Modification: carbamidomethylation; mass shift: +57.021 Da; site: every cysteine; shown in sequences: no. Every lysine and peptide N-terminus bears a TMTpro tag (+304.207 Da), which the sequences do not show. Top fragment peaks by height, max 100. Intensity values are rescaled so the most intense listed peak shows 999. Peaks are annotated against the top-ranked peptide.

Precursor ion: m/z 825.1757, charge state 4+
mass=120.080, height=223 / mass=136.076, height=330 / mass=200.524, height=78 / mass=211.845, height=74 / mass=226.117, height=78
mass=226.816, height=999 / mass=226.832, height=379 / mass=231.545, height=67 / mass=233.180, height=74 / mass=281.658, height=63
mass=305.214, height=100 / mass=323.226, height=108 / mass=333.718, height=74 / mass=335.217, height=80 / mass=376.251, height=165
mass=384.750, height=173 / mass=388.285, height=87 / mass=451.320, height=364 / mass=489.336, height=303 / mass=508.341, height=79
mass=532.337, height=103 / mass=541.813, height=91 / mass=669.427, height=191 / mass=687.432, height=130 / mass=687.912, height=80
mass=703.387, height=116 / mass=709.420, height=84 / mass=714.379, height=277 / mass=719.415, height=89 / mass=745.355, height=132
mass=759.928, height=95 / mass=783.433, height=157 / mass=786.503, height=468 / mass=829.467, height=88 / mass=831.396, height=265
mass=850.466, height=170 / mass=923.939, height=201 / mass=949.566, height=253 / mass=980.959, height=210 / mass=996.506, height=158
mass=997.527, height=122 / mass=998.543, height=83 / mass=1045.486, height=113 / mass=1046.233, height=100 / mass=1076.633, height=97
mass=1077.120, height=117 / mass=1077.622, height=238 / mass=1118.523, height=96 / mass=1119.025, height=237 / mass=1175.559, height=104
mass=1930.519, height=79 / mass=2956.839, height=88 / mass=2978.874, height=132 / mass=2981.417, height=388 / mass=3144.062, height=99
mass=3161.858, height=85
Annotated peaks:
- y6, 714.38
- y9 +GPQ, 996.51
- y15^2, 831.40
- y17^2 +GQ, 923.94
- y18^2 +N, 980.96
- y20^2 +FQ, 1118.52
- b1 +A, 376.25
- b2 +I, 489.34
- b4 +PT, 687.43
- b5 +V, 786.50
- b6 +Y, 949.57
- b4-18, 669.43
- F immonium, 120.08
- Y immonium, 136.08
- intact tag, 305.21
- y20^2 M+1, 1119.03
Sequences that fit:
1) AIPTVYLFQNGQPVDGFQGPQPEEAIR with a sodium ion in place of a proton (+21.982 Da) (unlocalised) (prob. 40%)
2) anything else (prob. 60%)
Precursor neutral mass: 3296.674 Da

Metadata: Proteolysis was carried out with trypsin. Note that the instrument was Orbitrap Fusion Lumos.